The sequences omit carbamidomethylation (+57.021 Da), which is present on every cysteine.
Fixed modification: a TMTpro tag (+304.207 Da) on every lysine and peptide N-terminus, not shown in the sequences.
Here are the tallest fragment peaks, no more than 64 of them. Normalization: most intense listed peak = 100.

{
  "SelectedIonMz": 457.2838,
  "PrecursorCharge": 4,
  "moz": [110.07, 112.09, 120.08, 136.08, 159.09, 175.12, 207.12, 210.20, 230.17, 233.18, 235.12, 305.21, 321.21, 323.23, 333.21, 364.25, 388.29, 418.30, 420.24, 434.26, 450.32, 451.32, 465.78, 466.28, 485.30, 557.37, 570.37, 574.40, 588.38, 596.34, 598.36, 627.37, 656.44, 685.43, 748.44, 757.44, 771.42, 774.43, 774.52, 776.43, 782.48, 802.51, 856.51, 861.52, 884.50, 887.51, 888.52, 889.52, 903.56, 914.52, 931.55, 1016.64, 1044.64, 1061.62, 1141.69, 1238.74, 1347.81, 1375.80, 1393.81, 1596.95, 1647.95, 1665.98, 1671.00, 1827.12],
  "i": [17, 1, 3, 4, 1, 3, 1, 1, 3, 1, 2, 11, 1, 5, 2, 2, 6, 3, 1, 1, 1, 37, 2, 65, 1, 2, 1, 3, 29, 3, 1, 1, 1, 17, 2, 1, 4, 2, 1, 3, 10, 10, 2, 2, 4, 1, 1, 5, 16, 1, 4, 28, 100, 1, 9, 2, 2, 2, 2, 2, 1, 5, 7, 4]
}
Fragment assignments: 451.32: y1 +K, 588.38: y2 +H, 685.43: y3 +P, 782.48: y4 +P, 418.30: b1 +L, 574.40: b2 +R, 802.51: b4 +VE, 931.55: b5 +E, 466.28: b5 2+, 1044.64: b6 +L, 1141.69: b7 +P, 1238.74: b8 +P, 1375.80: b9 +H, 570.37: y2-H2O, 557.37: b2-NH3, 656.44: b3-NH3, 914.52: b5-NH3, 774.52: a4, 903.56: a5, 1016.64: a6, 1347.81: a9, 207.12: internal PH-CO, 235.12: internal PH, 110.07: imm H, 112.09: imm R-NH3, 305.21: tag ion
Best match: LRVEELPPHK - 0.99
Bond coverage: 8 of 9
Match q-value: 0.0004
Protein match: Dystrophin-like (LOC103067867, A0A9F2R3D7)
Protein positions: 277-286
Organism: Python bivittatus
Order taken from the database: V3-E4

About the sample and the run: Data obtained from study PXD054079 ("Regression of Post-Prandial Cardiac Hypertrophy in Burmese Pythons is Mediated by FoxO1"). This sample is of Python bivittatus origin. Experimental condition: material: heart ventricle tissue; mixed: pooled feeding timepoints (TMT multiplex). Proteins were cut into peptides with trypsin. Instrument of acquisition: Q Exactive HF-X. Note that fragments of known charge are reported as if singly charged.